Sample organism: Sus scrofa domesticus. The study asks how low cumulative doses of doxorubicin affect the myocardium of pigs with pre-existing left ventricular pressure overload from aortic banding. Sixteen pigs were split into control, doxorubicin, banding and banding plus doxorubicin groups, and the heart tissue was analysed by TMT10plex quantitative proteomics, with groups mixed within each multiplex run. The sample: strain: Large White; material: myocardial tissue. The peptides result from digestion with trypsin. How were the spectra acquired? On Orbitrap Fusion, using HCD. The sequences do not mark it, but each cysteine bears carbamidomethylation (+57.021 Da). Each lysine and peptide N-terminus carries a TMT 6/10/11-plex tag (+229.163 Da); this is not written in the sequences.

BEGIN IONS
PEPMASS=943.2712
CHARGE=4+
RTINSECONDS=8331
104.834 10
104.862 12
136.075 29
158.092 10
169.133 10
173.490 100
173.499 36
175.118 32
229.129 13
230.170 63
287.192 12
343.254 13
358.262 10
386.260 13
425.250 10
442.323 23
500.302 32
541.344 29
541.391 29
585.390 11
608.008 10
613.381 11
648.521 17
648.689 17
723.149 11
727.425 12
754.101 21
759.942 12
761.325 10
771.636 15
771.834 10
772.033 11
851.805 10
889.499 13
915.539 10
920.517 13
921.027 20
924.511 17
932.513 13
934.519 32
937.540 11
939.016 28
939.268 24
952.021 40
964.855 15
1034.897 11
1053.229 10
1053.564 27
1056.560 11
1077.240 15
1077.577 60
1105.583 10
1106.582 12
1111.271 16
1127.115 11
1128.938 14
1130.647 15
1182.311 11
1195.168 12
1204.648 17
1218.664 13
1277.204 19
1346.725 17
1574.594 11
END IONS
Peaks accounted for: y1 +R at 175.118, y5 at 541.344, y9 at 937.540, y14++ at 759.942, y18++ at 952.021, y19++ +K at 1130.647, y19+++ at 754.101, y20++ +E at 1195.168, y28+++ at 1053.229, y30+++ +NI at 1128.938, b1 +G at 287.192, b2 +V at 386.260, b3 +N at 500.302, b4 +I at 613.381, b6 +GG at 727.425, b10 at 1105.583, b11 +I at 1218.664, b14++ +YEK at 934.519, b19++ at 1204.648, b27+++ at 1077.240, y1-NH3 at 158.092, y2-NH3 at 229.129, y4-NH3 at 425.250, y9-NH3 at 920.517, b9-H2O at 924.511, b17-NH3++ at 1053.564, a2 at 358.262, a4 at 585.390, parent-NH3++++ at 939.016, Y immonium at 136.075, cleaved tag at 230.170, parent-NH3++++ M+1 at 939.268, b10 M+1 at 1106.582
Peptide candidates:
#1 GVNIGGAGSYIYEKPSAERPQVTGPIEVPVAR, probability 0.90
Monoisotopic mass: 3769.0569 Da
Precursor mass error: -0.3 ppm
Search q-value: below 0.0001
Neutral mass: 3769.056 Da
Residues whose order the peaks leave open: A7-Y10, P15-E18, P20-T23, G24-E27, V28-A31